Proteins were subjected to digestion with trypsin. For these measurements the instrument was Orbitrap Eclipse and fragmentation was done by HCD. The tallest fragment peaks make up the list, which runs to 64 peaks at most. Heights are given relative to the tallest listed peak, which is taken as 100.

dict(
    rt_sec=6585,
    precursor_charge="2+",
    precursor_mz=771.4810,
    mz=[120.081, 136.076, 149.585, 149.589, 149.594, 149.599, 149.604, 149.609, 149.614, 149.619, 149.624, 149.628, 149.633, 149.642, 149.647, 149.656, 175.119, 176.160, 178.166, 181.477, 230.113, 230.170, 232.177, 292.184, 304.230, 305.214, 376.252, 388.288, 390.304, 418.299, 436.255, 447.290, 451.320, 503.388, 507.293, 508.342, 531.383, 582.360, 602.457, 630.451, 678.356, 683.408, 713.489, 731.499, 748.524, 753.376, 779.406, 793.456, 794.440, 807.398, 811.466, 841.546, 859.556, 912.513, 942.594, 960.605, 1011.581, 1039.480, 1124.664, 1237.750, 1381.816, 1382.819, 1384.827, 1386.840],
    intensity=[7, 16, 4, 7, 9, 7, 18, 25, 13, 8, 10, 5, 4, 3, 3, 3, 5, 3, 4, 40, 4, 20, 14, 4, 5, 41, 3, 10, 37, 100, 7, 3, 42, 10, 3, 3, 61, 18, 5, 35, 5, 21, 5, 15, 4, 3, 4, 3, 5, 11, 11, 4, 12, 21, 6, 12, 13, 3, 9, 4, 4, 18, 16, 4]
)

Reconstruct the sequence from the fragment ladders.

The precursor at m/z 771.4810, charge 2+, has a neutral mass of 1540.947 Da.

y series from the C-terminal end, starting value H2O + H+ (19.018):
y1 451.320: +432.302 = K(+304.21)
y2 582.360: +131.040 = M
y3 683.408: +101.048 = T
y4 811.466: +128.058 = Q
y5 912.513: +101.047 = T
y6 1011.581: +99.068 = V
y7 1124.664: +113.083 = L/I
Subtract the last y ion from the whole peptide (MH+): 417.29 = L/I with the terminal +304.21

b ladder, read from the N-terminal end, beginning with a proton (1.007):
b1 418.299: +417.292 = L/I with the terminal +304.21
b2 531.383: +113.084 = L/I
b3 630.451: +99.068 = V
b4 731.499: +101.048 = T
b5 859.556: +128.057 = Q
b6 960.605: +101.049 = T
The whole peptide (MH+ - H2O) lies 563.34 above the last b ion, matching a gap (could be K(+304.21) + M, in either order)

Answer: the peptide is [+304.2071]-LIVTQTMK[+304.2071], with calculated mass 1540.951 Da. Note that the steps do not separate L from I.

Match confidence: 0.99
Matched peaks: internal-TQ 230.113 | tag ion 305.214 | a1 390.304 | b1 418.299 | y1 451.320 | a2 503.388 | b2 531.383 | y2 582.360 | a3 602.457 | b3 630.451 | y3 683.408 | b4-H2O 713.489 | b4 731.499 | y4-H2O 793.456 | y4-NH3 794.440 | y4 811.466 | b5-H2O 841.546 | b5 859.556 | y5 912.513 | b6-H2O 942.594 | b6 960.605 | y6 1011.581 | y7 1124.664